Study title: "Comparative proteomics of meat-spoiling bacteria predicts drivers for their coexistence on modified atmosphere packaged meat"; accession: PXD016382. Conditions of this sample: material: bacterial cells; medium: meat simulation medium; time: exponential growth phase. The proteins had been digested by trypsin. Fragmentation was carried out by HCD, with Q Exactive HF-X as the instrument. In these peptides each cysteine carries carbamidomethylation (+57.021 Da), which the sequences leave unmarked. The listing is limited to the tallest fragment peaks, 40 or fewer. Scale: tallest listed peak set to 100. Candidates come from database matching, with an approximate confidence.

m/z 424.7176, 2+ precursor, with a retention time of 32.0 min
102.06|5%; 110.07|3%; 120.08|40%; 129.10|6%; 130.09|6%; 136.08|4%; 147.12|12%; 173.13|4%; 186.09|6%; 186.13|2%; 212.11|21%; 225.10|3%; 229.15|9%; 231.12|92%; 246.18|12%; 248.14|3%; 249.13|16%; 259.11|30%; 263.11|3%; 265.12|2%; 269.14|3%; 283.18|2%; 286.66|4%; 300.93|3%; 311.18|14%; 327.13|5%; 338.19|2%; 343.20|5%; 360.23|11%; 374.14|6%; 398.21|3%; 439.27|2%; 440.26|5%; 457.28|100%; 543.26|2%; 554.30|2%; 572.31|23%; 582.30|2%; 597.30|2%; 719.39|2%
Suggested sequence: EFDPNVK (near certain, 99%)
Precursor mass error: +15.4 ppm | Matched intensity: 71% | Cleavages seen: 6 of 6 | From protein: Nitroreductase family protein (ydgI, A0A1D2KAH3) | Order not fixed by the main ion series: none
Interpreted peaks:
102.06	a1
120.08	imm. F
129.10	y1-H2O
130.09	y1-NH3
147.12	y1
212.11	PN internal
229.15	y4²⁺
246.18	y2
249.13	a2
259.11	b2-H2O
263.11	FD internal
286.66	y5²⁺
311.18	PNV internal
327.13	DPN internal
343.20	y3-NH3
360.23	y3
374.14	b3-H2O
439.27	y4-H2O
440.26	y4-NH3
457.28	y4
554.30	y5-H2O
572.31	y5
719.39	y6